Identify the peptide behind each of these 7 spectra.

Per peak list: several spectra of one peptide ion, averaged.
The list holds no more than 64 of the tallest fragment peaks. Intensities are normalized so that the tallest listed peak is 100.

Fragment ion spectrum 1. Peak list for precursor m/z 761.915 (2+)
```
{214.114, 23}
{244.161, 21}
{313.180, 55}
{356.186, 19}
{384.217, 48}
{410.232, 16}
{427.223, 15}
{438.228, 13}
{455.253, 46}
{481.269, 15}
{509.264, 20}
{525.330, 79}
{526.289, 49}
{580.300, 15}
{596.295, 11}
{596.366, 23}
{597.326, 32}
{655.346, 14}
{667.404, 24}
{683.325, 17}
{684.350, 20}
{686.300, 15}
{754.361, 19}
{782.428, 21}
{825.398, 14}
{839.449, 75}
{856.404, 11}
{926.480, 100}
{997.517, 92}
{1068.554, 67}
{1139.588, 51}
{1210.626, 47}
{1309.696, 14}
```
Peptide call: NVVAAAASGDAAPALPK (99%)
Backbone bonds with an ion: 12 of 16
Marked peaks:
```
{214.114, 23} "b2"
{244.161, 21} "y2"
{313.180, 55} "b3"
{356.186, 19} "?"
{384.217, 48} "b4"
{410.232, 16} "?"
{427.223, 15} "?"
{438.228, 13} "b5-NH3"
{455.253, 46} "b5"
{481.269, 15} "?"
{509.264, 20} "b6-NH3"
{525.330, 79} "y5"
{526.289, 49} "b6"
{580.300, 15} "b7-NH3"
{596.295, 11} "?"
{596.366, 23} "y6"
{597.326, 32} "b7"
{655.346, 14} "y15(2+)"
{667.404, 24} "y7"
{683.325, 17} "?"
{684.350, 20} "b8"
{686.300, 15} "?"
{754.361, 19} "?"
{782.428, 21} "y8"
{825.398, 14} "?"
{839.449, 75} "y9"
{856.404, 11} "b10"
{926.480, 100} "y10"
{997.517, 92} "y11"
{1068.554, 67} "y12"
{1139.588, 51} "y13"
{1210.626, 47} "y14"
{1309.696, 14} "y15"
```

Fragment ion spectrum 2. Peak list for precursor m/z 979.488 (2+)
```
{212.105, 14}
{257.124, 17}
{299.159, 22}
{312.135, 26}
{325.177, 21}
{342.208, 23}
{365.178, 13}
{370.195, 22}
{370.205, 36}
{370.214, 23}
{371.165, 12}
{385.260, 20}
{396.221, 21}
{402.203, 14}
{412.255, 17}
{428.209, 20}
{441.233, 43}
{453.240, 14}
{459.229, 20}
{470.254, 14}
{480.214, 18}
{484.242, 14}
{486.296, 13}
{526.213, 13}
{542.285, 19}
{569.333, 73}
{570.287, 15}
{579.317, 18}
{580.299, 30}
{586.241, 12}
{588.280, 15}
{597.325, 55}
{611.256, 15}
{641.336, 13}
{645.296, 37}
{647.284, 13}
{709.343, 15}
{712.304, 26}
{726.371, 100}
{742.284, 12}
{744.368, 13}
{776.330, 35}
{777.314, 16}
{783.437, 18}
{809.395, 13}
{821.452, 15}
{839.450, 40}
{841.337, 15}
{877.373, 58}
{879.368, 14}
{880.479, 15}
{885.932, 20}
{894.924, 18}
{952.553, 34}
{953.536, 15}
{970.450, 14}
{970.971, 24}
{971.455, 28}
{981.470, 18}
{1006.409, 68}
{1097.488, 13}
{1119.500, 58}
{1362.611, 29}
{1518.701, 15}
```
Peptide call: LGQAAGVELLETMGEGHVF (99%)
Backbone bonds with an ion: 13 of 18
Marked peaks:
```
{212.105, 14} "?"
{257.124, 17} "int. GQA"
{299.159, 22} "b3"
{312.135, 26} "?"
{325.177, 21} "?"
{342.208, 23} "a4"
{365.178, 13} "?"
{370.195, 22} "?"
{370.205, 36} "b4"
{370.214, 23} "?"
{371.165, 12} "?"
{385.260, 20} "?"
{396.221, 21} "?"
{402.203, 14} "y3"
{412.255, 17} "?"
{428.209, 20} "?"
{441.233, 43} "b5"
{453.240, 14} "?"
{459.229, 20} "y4"
{470.254, 14} "?"
{480.214, 18} "?"
{484.242, 14} "?"
{486.296, 13} "?"
{526.213, 13} "?"
{542.285, 19} "?"
{569.333, 73} "a7"
{570.287, 15} "?"
{579.317, 18} "b7-H2O"
{580.299, 30} "b7-NH3"
{586.241, 12} "?"
{588.280, 15} "y5"
{597.325, 55} "b7"
{611.256, 15} "?"
{641.336, 13} "?"
{645.296, 37} "y6"
{647.284, 13} "?"
{709.343, 15} "b8-NH3"
{712.304, 26} "?"
{726.371, 100} "b8"
{742.284, 12} "?"
{744.368, 13} "?"
{776.330, 35} "y7"
{777.314, 16} "?"
{783.437, 18} "?"
{809.395, 13} "?"
{821.452, 15} "b9-H2O"
{839.450, 40} "b9"
{841.337, 15} "?"
{877.373, 58} "y8"
{879.368, 14} "?"
{880.479, 15} "?"
{885.932, 20} "y17-NH3(2+)"
{894.924, 18} "?"
{952.553, 34} "b10"
{953.536, 15} "?"
{970.450, 14} "parent-H2O(2+)"
{970.971, 24} "parent-NH3(2+)"
{971.455, 28} "?"
{981.470, 18} "?"
{1006.409, 68} "y9"
{1097.488, 13} "?"
{1119.500, 58} "y10"
{1362.611, 29} "?"
{1518.701, 15} "?"
```

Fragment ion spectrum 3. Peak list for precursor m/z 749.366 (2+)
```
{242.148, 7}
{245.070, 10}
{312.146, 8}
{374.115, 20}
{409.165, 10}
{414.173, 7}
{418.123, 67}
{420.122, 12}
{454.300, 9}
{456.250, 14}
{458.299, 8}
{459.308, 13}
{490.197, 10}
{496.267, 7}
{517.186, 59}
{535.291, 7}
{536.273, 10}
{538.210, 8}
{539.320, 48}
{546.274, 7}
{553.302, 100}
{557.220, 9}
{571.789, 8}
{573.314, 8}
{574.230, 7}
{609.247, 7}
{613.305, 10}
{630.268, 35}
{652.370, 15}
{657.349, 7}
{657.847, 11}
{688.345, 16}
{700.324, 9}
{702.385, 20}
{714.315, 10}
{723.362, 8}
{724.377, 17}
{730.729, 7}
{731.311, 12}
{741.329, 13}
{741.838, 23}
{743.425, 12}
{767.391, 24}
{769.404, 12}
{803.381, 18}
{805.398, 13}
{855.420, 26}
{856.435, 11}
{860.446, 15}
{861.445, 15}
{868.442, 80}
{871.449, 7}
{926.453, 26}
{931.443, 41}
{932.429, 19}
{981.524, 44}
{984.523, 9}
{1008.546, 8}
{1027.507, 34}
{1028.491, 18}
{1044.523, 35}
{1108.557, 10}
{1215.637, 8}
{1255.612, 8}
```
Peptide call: [Acetyl]-MEDVITDVPPPSR (99%)
Backbone bonds with an ion: 7 of 12
Marked peaks:
```
{242.148, 7} "?"
{245.070, 10} "?"
{312.146, 8} "int. DVP"
{374.115, 20} "?"
{409.165, 10} "?"
{414.173, 7} "?"
{418.123, 67} "b3"
{420.122, 12} "?"
{454.300, 9} "?"
{456.250, 14} "y4"
{458.299, 8} "?"
{459.308, 13} "?"
{490.197, 10} "?"
{496.267, 7} "?"
{517.186, 59} "b4"
{535.291, 7} "y5-H2O"
{536.273, 10} "y5-NH3"
{538.210, 8} "?"
{539.320, 48} "?"
{546.274, 7} "?"
{553.302, 100} "y5"
{557.220, 9} "?"
{571.789, 8} "?"
{573.314, 8} "?"
{574.230, 7} "?"
{609.247, 7} "?"
{613.305, 10} "?"
{630.268, 35} "b5"
{652.370, 15} "y6"
{657.349, 7} "?"
{657.847, 11} "?"
{688.345, 16} "?"
{700.324, 9} "?"
{702.385, 20} "?"
{714.315, 10} "?"
{723.362, 8} "?"
{724.377, 17} "?"
{730.729, 7} "?"
{731.311, 12} "b6"
{741.329, 13} "?"
{741.838, 23} "?"
{743.425, 12} "?"
{767.391, 24} "y7"
{769.404, 12} "?"
{803.381, 18} "?"
{805.398, 13} "?"
{855.420, 26} "?"
{856.435, 11} "?"
{860.446, 15} "?"
{861.445, 15} "?"
{868.442, 80} "y8"
{871.449, 7} "?"
{926.453, 26} "?"
{931.443, 41} "?"
{932.429, 19} "?"
{981.524, 44} "y9"
{984.523, 9} "?"
{1008.546, 8} "?"
{1027.507, 34} "?"
{1028.491, 18} "?"
{1044.523, 35} "?"
{1108.557, 10} "?"
{1215.637, 8} "?"
{1255.612, 8} "?"
```

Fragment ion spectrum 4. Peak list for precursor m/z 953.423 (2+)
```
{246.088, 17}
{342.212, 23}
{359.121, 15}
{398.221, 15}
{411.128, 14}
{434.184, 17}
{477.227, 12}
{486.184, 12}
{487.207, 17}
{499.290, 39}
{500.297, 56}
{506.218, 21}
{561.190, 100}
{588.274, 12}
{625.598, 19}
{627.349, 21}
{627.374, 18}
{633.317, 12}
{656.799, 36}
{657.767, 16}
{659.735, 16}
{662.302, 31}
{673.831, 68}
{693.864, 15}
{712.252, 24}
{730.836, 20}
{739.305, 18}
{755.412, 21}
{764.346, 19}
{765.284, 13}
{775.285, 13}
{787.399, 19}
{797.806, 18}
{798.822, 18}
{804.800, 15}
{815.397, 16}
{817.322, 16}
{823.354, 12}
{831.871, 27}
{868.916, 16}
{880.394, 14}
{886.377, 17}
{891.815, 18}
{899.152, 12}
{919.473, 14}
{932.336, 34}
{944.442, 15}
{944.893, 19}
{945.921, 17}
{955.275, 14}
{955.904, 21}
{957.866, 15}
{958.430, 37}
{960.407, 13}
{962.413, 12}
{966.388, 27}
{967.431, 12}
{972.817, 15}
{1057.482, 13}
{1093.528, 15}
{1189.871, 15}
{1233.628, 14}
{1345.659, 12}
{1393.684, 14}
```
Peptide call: MNAEDPASDGYQQPVQR (90%)
Backbone bonds with an ion: 6 of 16
Marked peaks:
```
{246.088, 17} "b2"
{342.212, 23} "?"
{359.121, 15} "?"
{398.221, 15} "?"
{411.128, 14} "?"
{434.184, 17} "?"
{477.227, 12} "?"
{486.184, 12} "?"
{487.207, 17} "?"
{499.290, 39} "y4"
{500.297, 56} "?"
{506.218, 21} "?"
{561.190, 100} "b5"
{588.274, 12} "?"
{625.598, 19} "?"
{627.349, 21} "y5"
{627.374, 18} "?"
{633.317, 12} "?"
{656.799, 36} "?"
{657.767, 16} "?"
{659.735, 16} "?"
{662.302, 31} "?"
{673.831, 68} "?"
{693.864, 15} "?"
{712.252, 24} "b7-NH3"
{730.836, 20} "y13(2+)"
{739.305, 18} "?"
{755.412, 21} "y6"
{764.346, 19} "?"
{765.284, 13} "?"
{775.285, 13} "?"
{787.399, 19} "?"
{797.806, 18} "?"
{798.822, 18} "?"
{804.800, 15} "?"
{815.397, 16} "?"
{817.322, 16} "?"
{823.354, 12} "?"
{831.871, 27} "?"
{868.916, 16} "?"
{880.394, 14} "?"
{886.377, 17} "?"
{891.815, 18} "?"
{899.152, 12} "?"
{919.473, 14} "?"
{932.336, 34} "?"
{944.442, 15} "?"
{944.893, 19} "parent-NH3(2+)"
{945.921, 17} "?"
{955.275, 14} "?"
{955.904, 21} "?"
{957.866, 15} "?"
{958.430, 37} "?"
{960.407, 13} "?"
{962.413, 12} "?"
{966.388, 27} "?"
{967.431, 12} "?"
{972.817, 15} "?"
{1057.482, 13} "?"
{1093.528, 15} "?"
{1189.871, 15} "?"
{1233.628, 14} "?"
{1345.659, 12} "y12"
{1393.684, 14} "?"
```

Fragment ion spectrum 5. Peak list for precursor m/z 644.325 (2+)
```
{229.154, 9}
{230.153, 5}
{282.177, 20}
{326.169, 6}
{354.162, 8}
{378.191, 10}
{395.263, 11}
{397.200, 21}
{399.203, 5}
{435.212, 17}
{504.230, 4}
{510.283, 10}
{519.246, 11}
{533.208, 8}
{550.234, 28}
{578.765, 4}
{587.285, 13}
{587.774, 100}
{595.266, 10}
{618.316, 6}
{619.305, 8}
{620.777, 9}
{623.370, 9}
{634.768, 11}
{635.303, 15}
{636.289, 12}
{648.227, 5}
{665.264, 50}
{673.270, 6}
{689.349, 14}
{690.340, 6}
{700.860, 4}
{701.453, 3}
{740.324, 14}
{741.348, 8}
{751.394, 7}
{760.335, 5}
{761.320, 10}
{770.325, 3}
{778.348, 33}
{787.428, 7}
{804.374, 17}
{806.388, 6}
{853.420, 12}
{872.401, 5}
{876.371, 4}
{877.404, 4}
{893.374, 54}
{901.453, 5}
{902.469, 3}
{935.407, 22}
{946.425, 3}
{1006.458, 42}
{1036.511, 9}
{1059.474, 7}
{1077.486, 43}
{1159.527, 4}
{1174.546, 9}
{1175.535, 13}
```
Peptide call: LPALDIDN[Deamidated]GSSGK (99%)
Backbone bonds with an ion: 9 of 12
Marked peaks:
```
{229.154, 9} "?"
{230.153, 5} "?"
{282.177, 20} "b3"
{326.169, 6} "?"
{354.162, 8} "?"
{378.191, 10} "y4"
{395.263, 11} "b4"
{397.200, 21} "int. PALD"
{399.203, 5} "?"
{435.212, 17} "y5"
{504.230, 4} "?"
{510.283, 10} "b5"
{519.246, 11} "?"
{533.208, 8} "y6-NH3"
{550.234, 28} "y6"
{578.765, 4} "y12-H2O(2+)"
{587.285, 13} "?"
{587.774, 100} "y12(2+)"
{595.266, 10} "?"
{618.316, 6} "?"
{619.305, 8} "?"
{620.777, 9} "?"
{623.370, 9} "b6"
{634.768, 11} "?"
{635.303, 15} "parent-H2O(2+)"
{636.289, 12} "?"
{648.227, 5} "y7-NH3"
{665.264, 50} "y7"
{673.270, 6} "?"
{689.349, 14} "?"
{690.340, 6} "?"
{700.860, 4} "?"
{701.453, 3} "?"
{740.324, 14} "?"
{741.348, 8} "?"
{751.394, 7} "?"
{760.335, 5} "y8-H2O"
{761.320, 10} "y8-NH3"
{770.325, 3} "?"
{778.348, 33} "y8"
{787.428, 7} "?"
{804.374, 17} "?"
{806.388, 6} "?"
{853.420, 12} "b8"
{872.401, 5} "?"
{876.371, 4} "?"
{877.404, 4} "?"
{893.374, 54} "y9"
{901.453, 5} "?"
{902.469, 3} "?"
{935.407, 22} "?"
{946.425, 3} "?"
{1006.458, 42} "y10"
{1036.511, 9} "?"
{1059.474, 7} "y11-H2O"
{1077.486, 43} "y11"
{1159.527, 4} "?"
{1174.546, 9} "y12"
{1175.535, 13} "?"
```

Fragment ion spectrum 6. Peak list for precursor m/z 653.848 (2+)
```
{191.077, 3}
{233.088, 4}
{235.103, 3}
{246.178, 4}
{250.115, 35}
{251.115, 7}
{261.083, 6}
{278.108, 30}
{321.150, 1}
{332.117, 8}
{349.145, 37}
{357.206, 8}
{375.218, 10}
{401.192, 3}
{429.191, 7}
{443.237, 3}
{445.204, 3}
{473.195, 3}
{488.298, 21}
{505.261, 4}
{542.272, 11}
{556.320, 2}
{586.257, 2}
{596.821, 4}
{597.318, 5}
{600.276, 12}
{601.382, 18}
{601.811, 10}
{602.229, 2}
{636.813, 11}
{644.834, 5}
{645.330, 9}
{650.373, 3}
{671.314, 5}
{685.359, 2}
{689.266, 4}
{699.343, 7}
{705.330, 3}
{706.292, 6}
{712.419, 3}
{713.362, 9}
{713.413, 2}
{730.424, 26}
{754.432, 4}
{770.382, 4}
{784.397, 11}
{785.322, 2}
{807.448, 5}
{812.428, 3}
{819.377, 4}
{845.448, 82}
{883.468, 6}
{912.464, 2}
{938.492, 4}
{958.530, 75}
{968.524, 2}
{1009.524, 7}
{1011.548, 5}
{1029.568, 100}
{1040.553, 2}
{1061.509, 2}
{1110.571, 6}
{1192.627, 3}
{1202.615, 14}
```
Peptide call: NYALDEILEVK (99%)
Backbone bonds with an ion: 9 of 10
Marked peaks:
```
{191.077, 3} "?"
{233.088, 4} "?"
{235.103, 3} "int. YA"
{246.178, 4} "y2"
{250.115, 35} "a2"
{251.115, 7} "a2 M+1"
{261.083, 6} "b2-NH3"
{278.108, 30} "b2"
{321.150, 1} "a3"
{332.117, 8} "b3-NH3"
{349.145, 37} "b3"
{357.206, 8} "y3-H2O"
{375.218, 10} "y3"
{401.192, 3} "?"
{429.191, 7} "int. ALDE"
{443.237, 3} "?"
{445.204, 3} "b4-NH3"
{473.195, 3} "?"
{488.298, 21} "y4"
{505.261, 4} "?"
{542.272, 11} "?"
{556.320, 2} "?"
{586.257, 2} "?"
{596.821, 4} "y10(2+)"
{597.318, 5} "y10(2+) M+1"
{600.276, 12} "?"
{601.382, 18} "y5"
{601.811, 10} "?"
{602.229, 2} "?"
{636.813, 11} "?"
{644.834, 5} "parent-H2O(2+)"
{645.330, 9} "parent-NH3(2+)"
{650.373, 3} "?"
{671.314, 5} "?"
{685.359, 2} "?"
{689.266, 4} "b6-NH3"
{699.343, 7} "?"
{705.330, 3} "?"
{706.292, 6} "b6"
{712.419, 3} "y6-H2O"
{713.362, 9} "?"
{713.413, 2} "y6-H2O M+1"
{730.424, 26} "y6"
{754.432, 4} "?"
{770.382, 4} "?"
{784.397, 11} "?"
{785.322, 2} "?"
{807.448, 5} "?"
{812.428, 3} "?"
{819.377, 4} "b7"
{845.448, 82} "y7"
{883.468, 6} "?"
{912.464, 2} "?"
{938.492, 4} "?"
{958.530, 75} "y8"
{968.524, 2} "?"
{1009.524, 7} "?"
{1011.548, 5} "y9-H2O"
{1029.568, 100} "y9"
{1040.553, 2} "?"
{1061.509, 2} "?"
{1110.571, 6} "?"
{1192.627, 3} "y10"
{1202.615, 14} "?"
```

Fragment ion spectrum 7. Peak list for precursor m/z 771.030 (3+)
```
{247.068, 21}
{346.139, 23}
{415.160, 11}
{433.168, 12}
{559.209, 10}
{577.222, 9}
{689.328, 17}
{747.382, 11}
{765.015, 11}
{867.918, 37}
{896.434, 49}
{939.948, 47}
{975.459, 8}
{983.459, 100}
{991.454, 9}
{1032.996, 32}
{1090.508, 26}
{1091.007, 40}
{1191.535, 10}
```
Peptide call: MDVSSGPFSLVAEEDSDELRK (90%)
Backbone bonds with an ion: 9 of 20
Marked peaks:
```
{247.068, 21} "b2"
{346.139, 23} "b3"
{415.160, 11} "b4-H2O"
{433.168, 12} "b4"
{559.209, 10} "b6-H2O"
{577.222, 9} "b6"
{689.328, 17} "?"
{747.382, 11} "y6"
{765.015, 11} "parent-H2O(3+)"
{867.918, 37} "y15(2+)"
{896.434, 49} "y16(2+)"
{939.948, 47} "y17(2+)"
{975.459, 8} "?"
{983.459, 100} "y18(2+)"
{991.454, 9} "y8"
{1032.996, 32} "y19(2+)"
{1090.508, 26} "y20(2+)"
{1091.007, 40} "y20(2+) M+1"
{1191.535, 10} "b12"
```

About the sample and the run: The sample was sourced from Zea mays. Fragmentation: CID.